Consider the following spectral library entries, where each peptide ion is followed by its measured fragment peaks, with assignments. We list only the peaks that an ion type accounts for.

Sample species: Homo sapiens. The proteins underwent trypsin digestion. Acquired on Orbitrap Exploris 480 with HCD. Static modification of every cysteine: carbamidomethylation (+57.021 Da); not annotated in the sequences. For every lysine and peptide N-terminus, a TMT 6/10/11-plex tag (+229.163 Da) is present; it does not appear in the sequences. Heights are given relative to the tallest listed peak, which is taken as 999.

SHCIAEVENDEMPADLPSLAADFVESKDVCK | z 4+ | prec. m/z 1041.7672
110.072 = 128 (immonium H), 229.117 = 93 (int(EV)), 230.171 = 342 (whole tag), 284.124 = 999 (int(PAD)), 307.651 = 162 (b3^2),
359.120 = 125 (int(END)), 364.191 = 120 (b4^2), 369.214 = 317 (int(PSLA)), 376.274 = 174 (y1), 397.209 = 210 (int(PADL)),
399.709 = 186 (b5^2), 454.259 = 204 (b2), 464.231 = 781 (b6^2), 513.767 = 235 (b7^2), 536.305 = 150 (y2),
578.291 = 143 (b8^2), 614.292 = 222 (b3), 635.375 = 155 (y3), 662.368 = 114 (y7^2), 684.313 = 165 (b10-NH3^2),
692.819 = 496 (b10^2), 727.376 = 310 (b4), 748.825 = 96 (b11-NH3^2), 757.341 = 295 (b11^2), 785.438 = 963 (y9^2),
798.408 = 395 (b5), 842.954 = 339 (y10^2), 843.454 = 474 (y10^2 isotope), 878.473 = 237 (y11^2), 899.458 = 125 (a6),
913.991 = 253 (y12^2), 927.458 = 574 (b6), 1014.061 = 93 (y14^2), 1026.528 = 326 (b7), 1054.061 = 111 (y15-NH3^2),
1062.582 = 845 (y15^2), 1155.575 = 182 (b8), 1260.652 = 102 (y19^2), 1323.741 = 147 (y7), 1384.650 = 167 (b10),
1513.694 = 164 (b11), 1569.873 = 102 (y9), 1644.714 = 147 (b12)
Confidence in the match: firm, 99%

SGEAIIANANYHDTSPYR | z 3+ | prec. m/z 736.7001
110.071 = 264 (immonium H), 136.076 = 132 (immonium Y), 175.119 = 154 (y1), 230.170 = 472 (whole tag), 301.130 = 65 (int(YH)),
317.201 = 83 (b1), 418.203 = 66 (y3-NH3), 503.265 = 162 (b3), 546.306 = 97 (a4), 574.304 = 632 (b4),
623.314 = 352 (y5), 659.393 = 163 (a5), 687.387 = 999 (b5), 738.343 = 281 (y6), 800.466 = 362 (b6),
871.513 = 137 (b7), 875.402 = 304 (y7), 985.545 = 99 (b8), 1038.470 = 189 (y8), 1056.583 = 77 (b9),
1152.511 = 147 (y9), 1316.653 = 84 (b11-NH3), 1337.598 = 109 (y11), 1408.642 = 94 (y12)
Confidence in the match: firm, 99%

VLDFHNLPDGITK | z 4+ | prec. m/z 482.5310
110.071 = 856 (immonium H), 120.081 = 319 (immonium F), 230.172 = 404 (whole tag), 239.166 = 104 (y2^2), 376.276 = 704 (y1),
421.243 = 459 (b5^2), 477.322 = 999 (y2), 478.258 = 921 (b6^2), 534.802 = 201 (b7^2), 557.350 = 392 (b3),
704.417 = 511 (b4)
Confidence in the match: firm, 99%

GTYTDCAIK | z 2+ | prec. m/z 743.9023
230.170 = 999 (whole tag), 287.191 = 190 (b1), 376.276 = 636 (y1), 388.240 = 132 (b2), 489.359 = 272 (y2),
523.312 = 139 (a3), 551.302 = 134 (b3), 560.397 = 179 (y3), 634.345 = 78 (b4-H2O), 652.348 = 76 (b4),
720.425 = 459 (y4), 734.895 = 196 (parent-H2O^2), 767.374 = 531 (b5), 835.451 = 163 (y5), 899.416 = 98 (a6),
927.393 = 149 (b6), 936.505 = 142 (y6), 970.450 = 134 (a7), 998.442 = 332 (b7), 1111.531 = 283 (b8)
Confidence in the match: firm, 99%